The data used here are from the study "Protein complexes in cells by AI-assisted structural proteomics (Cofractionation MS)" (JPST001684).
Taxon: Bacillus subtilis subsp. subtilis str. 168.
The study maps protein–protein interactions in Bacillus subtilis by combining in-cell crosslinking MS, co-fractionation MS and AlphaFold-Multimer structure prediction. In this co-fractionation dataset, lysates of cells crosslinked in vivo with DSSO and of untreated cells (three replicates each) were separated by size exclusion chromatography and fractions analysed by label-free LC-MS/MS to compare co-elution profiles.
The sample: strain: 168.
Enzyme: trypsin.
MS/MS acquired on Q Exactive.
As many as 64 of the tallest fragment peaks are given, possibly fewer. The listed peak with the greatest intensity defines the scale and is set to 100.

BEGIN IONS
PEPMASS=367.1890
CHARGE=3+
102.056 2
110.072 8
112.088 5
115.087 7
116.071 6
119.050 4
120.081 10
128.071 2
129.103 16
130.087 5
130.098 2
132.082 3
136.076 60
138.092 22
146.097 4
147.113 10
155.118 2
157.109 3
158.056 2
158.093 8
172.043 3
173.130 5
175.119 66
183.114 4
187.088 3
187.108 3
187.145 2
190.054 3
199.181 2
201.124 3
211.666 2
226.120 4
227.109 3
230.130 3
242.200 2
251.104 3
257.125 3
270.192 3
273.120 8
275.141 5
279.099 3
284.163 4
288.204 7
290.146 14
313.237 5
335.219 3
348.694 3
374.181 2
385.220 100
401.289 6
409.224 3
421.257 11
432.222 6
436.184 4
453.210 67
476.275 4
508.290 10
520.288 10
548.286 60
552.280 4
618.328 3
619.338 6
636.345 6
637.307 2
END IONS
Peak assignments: [(385.220, "b3"), (453.210, "y3"), (175.119, "y1"), (548.286, "b4"), (136.076, "Y immonium"), (290.146, "y2"), (520.288, "a4"), (158.093, "y1-NH3"), (273.120, "y2-NH3"), (112.088, "R-NH3 immonium"), (552.280, "y4"), (436.184, "y3-NH3"), (270.192, "b2"), (279.099, "DY internal"), (251.104, "DY-CO internal"), (227.109, "y3²⁺"), (157.109, "y1-H2O"), (242.200, "a2")]
Suggested sequence: RLDYVYDR
Conf.: 0.99
PTMs: none; Intensity explained: 65%; Backbone bonds with an ion: 6 of 7; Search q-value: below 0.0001; Protein match: Probable N-acetyl-LL-diaminopimelate aminotransferase (dapX, P16524); Observed mass: 1098.545 Da; Residues whose order the peaks leave open: R1-L2